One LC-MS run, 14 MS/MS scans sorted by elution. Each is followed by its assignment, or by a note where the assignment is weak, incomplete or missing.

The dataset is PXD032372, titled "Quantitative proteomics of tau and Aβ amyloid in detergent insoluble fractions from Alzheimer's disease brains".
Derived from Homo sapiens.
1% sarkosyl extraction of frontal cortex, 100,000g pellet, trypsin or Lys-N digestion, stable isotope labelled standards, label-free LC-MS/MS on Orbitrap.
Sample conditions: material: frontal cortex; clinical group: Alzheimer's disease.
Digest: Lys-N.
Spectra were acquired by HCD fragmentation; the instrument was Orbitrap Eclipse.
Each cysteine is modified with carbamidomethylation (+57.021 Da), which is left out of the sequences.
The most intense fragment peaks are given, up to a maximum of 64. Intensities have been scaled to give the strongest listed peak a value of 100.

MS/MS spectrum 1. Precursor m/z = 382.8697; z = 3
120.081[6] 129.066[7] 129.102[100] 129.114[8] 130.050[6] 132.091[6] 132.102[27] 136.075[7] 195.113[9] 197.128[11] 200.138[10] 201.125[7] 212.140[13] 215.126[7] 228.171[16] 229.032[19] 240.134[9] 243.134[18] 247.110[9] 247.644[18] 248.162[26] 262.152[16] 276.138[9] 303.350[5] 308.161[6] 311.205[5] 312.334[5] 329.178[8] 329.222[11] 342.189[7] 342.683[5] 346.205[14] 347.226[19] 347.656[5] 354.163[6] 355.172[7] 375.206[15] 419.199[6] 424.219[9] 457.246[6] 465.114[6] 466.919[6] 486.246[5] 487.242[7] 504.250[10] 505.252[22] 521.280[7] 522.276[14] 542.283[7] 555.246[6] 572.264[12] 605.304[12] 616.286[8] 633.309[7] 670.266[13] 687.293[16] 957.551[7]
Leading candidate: KEAQDDLVKT, almost certain, 99%
Mods: none
Mass error: -4.8 ppm
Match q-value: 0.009
Measured neutral mass: 1145.587 Da
Annotation: 248.162 (y2); 347.226 (y3); 329.178 (b3); 457.246 (b4); 572.264 (b5); 687.293 (b6); 329.222 (y3-H2O); 240.134 (b2-H2O); 555.246 (b5-NH3); 670.266 (b6-NH3)

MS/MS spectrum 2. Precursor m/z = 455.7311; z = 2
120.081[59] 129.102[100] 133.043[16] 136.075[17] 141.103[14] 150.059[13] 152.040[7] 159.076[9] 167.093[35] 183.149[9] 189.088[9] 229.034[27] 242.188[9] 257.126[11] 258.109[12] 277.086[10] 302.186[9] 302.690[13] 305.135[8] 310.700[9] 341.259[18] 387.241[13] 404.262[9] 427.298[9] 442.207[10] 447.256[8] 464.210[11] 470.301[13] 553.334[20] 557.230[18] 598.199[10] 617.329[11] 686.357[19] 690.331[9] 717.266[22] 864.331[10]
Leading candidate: KIVEM[Oxidation]STS, highly likely, 90%
Mods: oxidation on M5
Mass error: -0.1 ppm
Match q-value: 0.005
Measured neutral mass: 909.448 Da
Annotation: 242.188 (b2); 341.259 (b3); 470.301 (b4); 617.329 (b5); 189.088 (y2-H2O); 553.334 (b5-CH4SO); 686.357 (b6-H2O)

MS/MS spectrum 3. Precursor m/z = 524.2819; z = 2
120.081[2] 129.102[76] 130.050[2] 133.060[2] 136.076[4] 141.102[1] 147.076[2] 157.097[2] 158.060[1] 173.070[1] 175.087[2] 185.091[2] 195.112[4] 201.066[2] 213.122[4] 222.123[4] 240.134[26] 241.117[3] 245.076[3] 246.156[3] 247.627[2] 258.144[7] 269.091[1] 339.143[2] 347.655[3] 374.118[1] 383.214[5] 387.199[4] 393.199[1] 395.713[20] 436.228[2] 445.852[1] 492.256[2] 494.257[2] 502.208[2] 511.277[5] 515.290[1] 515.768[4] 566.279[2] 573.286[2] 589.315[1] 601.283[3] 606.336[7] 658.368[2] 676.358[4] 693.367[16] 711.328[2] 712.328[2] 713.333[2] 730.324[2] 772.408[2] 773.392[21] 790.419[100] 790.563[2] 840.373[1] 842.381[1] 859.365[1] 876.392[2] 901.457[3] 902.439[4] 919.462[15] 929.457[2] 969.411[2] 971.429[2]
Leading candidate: KEPSGLRFN, almost certain, 99%
Mods: none
Mass error: -1.6 ppm
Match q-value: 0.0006
Measured neutral mass: 1046.549 Da
Annotation: 133.060 (y1); 436.228 (y3); 606.336 (y5); 693.367 (y6); 790.419 (y7); 395.713 (y7 2+); 919.462 (y8); 258.144 (b2); 772.408 (y7-H2O); 773.392 (y7-NH3); 387.199 (y7-NH3 2+); 901.457 (y8-H2O); 902.439 (y8-NH3); 240.134 (b2-H2O); 241.117 (b2-NH3); 515.768 (prec-NH3 2+); 157.097 (internal PS-CO); 185.091 (internal PS); 658.368 (internal PSGLRF); 120.081 (Imm-F)

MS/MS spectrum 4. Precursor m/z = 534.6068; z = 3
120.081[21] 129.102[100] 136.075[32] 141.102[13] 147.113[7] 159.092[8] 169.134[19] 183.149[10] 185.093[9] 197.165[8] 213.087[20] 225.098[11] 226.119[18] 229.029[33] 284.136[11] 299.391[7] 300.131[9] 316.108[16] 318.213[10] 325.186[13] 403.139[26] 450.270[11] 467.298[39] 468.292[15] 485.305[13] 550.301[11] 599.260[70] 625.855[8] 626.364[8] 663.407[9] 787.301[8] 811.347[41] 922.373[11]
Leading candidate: KLPQPVQPDPVSHC, highly likely, 90%
Mods: only the fixed ones
Mass error: -2.9 ppm
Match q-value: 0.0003
Measured neutral mass: 1600.799 Da
Annotation: 316.108 (y2); 403.139 (y3); 599.260 (y5); 300.131 (y5 2+); 811.347 (y7); 467.298 (b4); 663.407 (b6); 922.373 (y8-NH3); 450.270 (b4-NH3); 325.186 (internal QPV); 550.301 (internal PQPVQ)

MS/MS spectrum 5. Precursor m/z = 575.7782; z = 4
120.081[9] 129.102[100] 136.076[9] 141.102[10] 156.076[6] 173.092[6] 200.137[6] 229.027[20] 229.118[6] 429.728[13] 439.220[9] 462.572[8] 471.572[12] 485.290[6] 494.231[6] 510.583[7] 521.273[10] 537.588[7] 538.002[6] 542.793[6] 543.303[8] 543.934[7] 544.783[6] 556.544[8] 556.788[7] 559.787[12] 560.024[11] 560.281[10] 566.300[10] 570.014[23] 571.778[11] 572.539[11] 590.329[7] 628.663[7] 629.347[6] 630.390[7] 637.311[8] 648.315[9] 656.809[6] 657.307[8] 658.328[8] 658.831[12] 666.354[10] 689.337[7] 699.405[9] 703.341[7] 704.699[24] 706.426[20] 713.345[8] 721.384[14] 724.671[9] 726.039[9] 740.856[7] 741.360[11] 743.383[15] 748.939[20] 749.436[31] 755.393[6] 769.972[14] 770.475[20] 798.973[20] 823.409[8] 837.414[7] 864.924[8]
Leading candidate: KSHRGM[Oxidation]TPAEAEMHFLENAK, less likely, 30% / KSHRGMTPAEAEM[Oxidation]HFLENAK, less likely, 30% / another sequence or form, about even, 40%
Localization is not certain.
Measured neutral mass: 2299.084 Da
Annotation, taking the likeliest candidate: 721.384 (y6); 429.728 (y7 2+); 724.671 (y19 3+); 713.345 (b6); 129.102 (y1-H2O); 200.137 (y2-H2O); 120.081 (Imm-F)

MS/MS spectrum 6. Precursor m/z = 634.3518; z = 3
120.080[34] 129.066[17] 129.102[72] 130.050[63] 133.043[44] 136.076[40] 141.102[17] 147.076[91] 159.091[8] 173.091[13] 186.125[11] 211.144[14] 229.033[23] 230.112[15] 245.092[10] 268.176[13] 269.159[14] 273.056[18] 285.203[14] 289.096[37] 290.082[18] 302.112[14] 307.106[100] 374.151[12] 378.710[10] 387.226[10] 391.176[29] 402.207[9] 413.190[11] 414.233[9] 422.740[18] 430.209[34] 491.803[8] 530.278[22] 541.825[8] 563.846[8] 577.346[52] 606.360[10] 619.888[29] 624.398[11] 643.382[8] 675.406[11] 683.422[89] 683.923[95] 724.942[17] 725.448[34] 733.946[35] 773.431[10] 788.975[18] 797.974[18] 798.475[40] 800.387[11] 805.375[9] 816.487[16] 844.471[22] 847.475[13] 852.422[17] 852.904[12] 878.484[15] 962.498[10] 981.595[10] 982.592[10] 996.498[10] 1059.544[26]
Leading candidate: KRPNKPLFTALVTQCQ, almost certain, 99%
Mods: only the fixed ones
Mass error: -0.9 ppm
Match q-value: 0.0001
Measured neutral mass: 1900.034 Da
Annotation: 147.076 (y1); 307.106 (y2); 285.203 (b2); 624.398 (b5); 981.595 (b8); 541.825 (b9 2+); 577.346 (b10 2+); 683.422 (b12 2+); 733.946 (b13 2+); 797.974 (b14 2+); 129.066 (y1-H2O); 130.050 (y1-NH3); 289.096 (y2-H2O); 290.082 (y2-NH3); 268.176 (b2-NH3); 724.942 (b13-H2O 2+); 788.975 (b14-H2O 2+); 643.382 (internal PLFTAL); 120.080 (Imm-F); 133.043 (Imm-C(cam)); 683.923 (b12 2+ iso1); 982.592 (b8 iso1)

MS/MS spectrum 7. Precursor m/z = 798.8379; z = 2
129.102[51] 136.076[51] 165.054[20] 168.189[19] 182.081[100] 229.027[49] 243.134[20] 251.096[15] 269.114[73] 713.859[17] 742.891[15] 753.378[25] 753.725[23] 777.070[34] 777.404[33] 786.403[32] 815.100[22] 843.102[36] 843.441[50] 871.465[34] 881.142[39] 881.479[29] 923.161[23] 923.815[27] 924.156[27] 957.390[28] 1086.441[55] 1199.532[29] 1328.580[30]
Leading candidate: KYDYNSGEELESY, highly likely, 90%
Mods: none
Mass error: -0.9 ppm
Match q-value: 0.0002
Measured neutral mass: 1595.661 Da
Annotation: 182.081 (y1); 269.114 (y2); 957.390 (b8); 1086.441 (b9); 1199.532 (b10); 1328.580 (b11); 136.076 (Imm-Y)

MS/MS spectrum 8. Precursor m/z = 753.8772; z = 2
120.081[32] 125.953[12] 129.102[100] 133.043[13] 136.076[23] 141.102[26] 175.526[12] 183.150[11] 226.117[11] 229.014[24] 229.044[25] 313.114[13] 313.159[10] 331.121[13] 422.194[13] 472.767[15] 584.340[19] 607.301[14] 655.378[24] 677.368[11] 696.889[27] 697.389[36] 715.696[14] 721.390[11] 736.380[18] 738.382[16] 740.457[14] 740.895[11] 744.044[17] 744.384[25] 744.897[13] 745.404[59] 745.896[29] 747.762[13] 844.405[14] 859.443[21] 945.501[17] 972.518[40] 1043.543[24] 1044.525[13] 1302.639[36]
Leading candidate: KADIGVAM[Oxidation]GIAGSDVS, highly likely, 90%
Mods: oxidation on M8
Mass error: +0.2 ppm
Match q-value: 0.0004
Measured neutral mass: 1505.740 Da
Annotation: 584.340 (b6); 655.378 (b7); 859.443 (b9); 972.518 (b10); 1302.639 (b14)

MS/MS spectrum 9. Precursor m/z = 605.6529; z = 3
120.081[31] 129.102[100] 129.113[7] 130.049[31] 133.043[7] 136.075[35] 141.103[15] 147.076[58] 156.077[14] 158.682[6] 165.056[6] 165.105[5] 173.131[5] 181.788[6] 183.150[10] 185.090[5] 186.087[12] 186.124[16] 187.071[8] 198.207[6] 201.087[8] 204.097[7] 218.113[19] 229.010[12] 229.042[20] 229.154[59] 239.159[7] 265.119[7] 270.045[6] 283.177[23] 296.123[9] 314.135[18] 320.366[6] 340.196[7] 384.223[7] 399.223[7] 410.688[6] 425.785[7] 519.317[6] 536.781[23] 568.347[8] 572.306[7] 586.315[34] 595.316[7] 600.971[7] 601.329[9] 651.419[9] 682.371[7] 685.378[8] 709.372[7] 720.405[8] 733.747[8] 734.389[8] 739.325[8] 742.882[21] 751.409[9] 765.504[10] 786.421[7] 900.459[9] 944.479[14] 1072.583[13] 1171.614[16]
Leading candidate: KCDLRSAIQVPTDLAQ, highly likely, 90%
Mods: only the fixed ones
Mass error: +0.7 ppm
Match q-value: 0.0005
Measured neutral mass: 1813.937 Da
Annotation: 147.076 (y1); 218.113 (y2); 536.781 (b9 2+); 1171.614 (b10); 586.315 (b10 2+); 742.882 (b13 2+); 130.049 (y1-NH3); 201.087 (y2-NH3); 296.123 (internal PTD-H2O); 314.135 (internal PTD); 129.113 (Imm-R); 133.043 (Imm-C(cam))

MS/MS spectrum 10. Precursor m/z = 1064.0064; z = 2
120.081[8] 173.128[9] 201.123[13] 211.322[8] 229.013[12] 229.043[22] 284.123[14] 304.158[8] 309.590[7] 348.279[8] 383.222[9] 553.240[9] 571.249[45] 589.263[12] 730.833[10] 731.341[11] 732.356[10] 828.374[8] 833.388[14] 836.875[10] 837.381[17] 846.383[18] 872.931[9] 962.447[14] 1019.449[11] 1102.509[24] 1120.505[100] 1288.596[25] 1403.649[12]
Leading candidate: KAASADSTTEGTPADGFTVLST, highly likely, 90%
Mods: none
Mass error: -1.5 ppm
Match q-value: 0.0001
Measured neutral mass: 2125.998 Da
Annotation: 732.356 (b8); 833.388 (b9); 962.447 (b10); 1019.449 (b11); 1120.505 (b12); 1288.596 (b14); 1403.649 (b15); 730.833 (b16 2+); 1102.509 (b12-H2O); 846.383 (b18-NH3 2+); 173.128 (internal TV-CO); 201.123 (internal TV); 284.123 (internal PAD); 589.263 (internal PADGFT); 120.081 (Imm-F); 731.341 (b16 2+ iso1)

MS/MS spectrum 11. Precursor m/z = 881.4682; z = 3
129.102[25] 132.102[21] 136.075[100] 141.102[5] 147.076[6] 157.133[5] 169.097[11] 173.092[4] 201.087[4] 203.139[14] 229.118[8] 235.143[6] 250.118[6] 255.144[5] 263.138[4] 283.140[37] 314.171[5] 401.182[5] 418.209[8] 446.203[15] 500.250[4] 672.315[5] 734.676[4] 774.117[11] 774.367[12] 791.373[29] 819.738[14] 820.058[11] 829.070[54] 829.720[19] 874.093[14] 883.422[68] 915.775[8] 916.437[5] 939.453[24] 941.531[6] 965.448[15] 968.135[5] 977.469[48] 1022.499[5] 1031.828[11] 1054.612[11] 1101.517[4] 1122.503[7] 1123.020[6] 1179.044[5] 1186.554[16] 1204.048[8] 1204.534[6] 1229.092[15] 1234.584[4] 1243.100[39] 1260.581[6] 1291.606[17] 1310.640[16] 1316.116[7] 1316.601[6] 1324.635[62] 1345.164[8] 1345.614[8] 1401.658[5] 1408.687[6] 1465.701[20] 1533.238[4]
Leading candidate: KLIGSVDDLLPSLPSSSRTEIEGTQ, about even, 60% / another sequence or form, about even, 40%
Measured neutral mass: 2641.383 Da
Annotation: 147.076 (y1); 1291.606 (y12); 941.531 (b9); 1054.612 (b10); 916.437 (y8-NH3)

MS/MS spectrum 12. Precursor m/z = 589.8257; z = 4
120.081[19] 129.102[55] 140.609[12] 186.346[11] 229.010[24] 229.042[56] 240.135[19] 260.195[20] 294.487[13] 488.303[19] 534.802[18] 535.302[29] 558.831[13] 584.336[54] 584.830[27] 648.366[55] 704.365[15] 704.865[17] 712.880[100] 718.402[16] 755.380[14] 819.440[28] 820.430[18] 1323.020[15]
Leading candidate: KYQRLLHEVQELTTEVEKI, highly likely, 90%
Mods: none
Mass error: -2.6 ppm
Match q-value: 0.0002
Measured neutral mass: 2355.274 Da
Annotation: 260.195 (y2); 488.303 (y4); 718.402 (y6); 819.440 (y7); 534.802 (b8 2+); 584.336 (b9 2+); 648.366 (b10 2+); 712.880 (b11 2+); 704.365 (b11-NH3 2+); 704.865 (b11-NH3 2+ iso1)

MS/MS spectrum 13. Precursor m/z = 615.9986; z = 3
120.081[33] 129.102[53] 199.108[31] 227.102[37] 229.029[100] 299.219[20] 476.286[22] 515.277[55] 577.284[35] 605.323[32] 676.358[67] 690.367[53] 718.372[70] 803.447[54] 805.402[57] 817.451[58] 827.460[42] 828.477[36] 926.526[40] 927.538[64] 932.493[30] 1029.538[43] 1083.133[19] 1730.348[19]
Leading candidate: KALFEEVPELLTEAEK, highly likely, 90%
Mods: none
Mass error: -1.7 ppm
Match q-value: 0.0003
Measured neutral mass: 1844.974 Da
Annotation: 577.284 (y5); 690.367 (y6); 803.447 (y7); 932.493 (y8); 1029.538 (y9); 515.277 (y9 2+); 718.372 (b6); 817.451 (b7); 129.102 (y1-H2O); 199.108 (internal PE-CO); 227.102 (internal PE); 120.081 (Imm-F)
Apparently also in the isolation window: KSLQALGEVIEAELRST/3 at m/z 615.34, with 476.286 (y4); 605.323 (y5); 676.358 (y6); 805.402 (y7); 827.460 (b8); 926.526 (b9)

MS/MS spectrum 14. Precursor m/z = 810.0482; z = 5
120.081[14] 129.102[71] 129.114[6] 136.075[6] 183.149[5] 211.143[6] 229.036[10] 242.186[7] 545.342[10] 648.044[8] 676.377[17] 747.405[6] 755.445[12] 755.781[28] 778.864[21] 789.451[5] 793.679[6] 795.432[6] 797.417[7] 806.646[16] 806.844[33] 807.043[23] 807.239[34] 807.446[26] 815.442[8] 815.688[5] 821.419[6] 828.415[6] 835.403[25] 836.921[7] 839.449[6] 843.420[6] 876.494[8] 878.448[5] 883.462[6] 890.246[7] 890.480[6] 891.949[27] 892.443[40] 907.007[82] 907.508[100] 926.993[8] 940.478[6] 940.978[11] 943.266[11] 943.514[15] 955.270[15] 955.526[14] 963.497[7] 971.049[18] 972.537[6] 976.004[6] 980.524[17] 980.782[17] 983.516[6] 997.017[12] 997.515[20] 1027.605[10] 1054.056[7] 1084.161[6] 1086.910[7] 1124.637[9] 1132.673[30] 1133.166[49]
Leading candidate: KTNFFGTRDVCTELLPLIKPQGRVVNVSSIMSVRAL, highly likely, 90%
Mods: only the fixed ones
Mass error: +1.9 ppm
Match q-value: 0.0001
Measured neutral mass: 4045.205 Da
Annotation: 545.342 (y5); 676.377 (y6); 789.451 (y7); 876.494 (y8); 907.007 (y17 2+); 971.049 (y18 2+); 1027.605 (y19 2+); 1084.161 (y20 2+); 1132.673 (y21 2+); 755.445 (y21 3+); 778.864 (b13 2+); 835.403 (b14 2+); 891.949 (b15 2+); 940.478 (b16 2+); 997.017 (b17 2+); 839.449 (b22 3+); 806.646 (prec-NH3 5+); 120.081 (Imm-F); 129.114 (Imm-R); 755.781 (y21 3+ iso1); 806.844 (prec-NH3 5+ iso1); 807.043 (prec-NH3 5+ iso2); 807.239 (prec-NH3 5+ iso3); 892.443 (b15 2+ iso1); 907.508 (y17 2+ iso1); 940.978 (b16 2+ iso1); 997.515 (b17 2+ iso1); 1133.166 (y21 2+ iso1)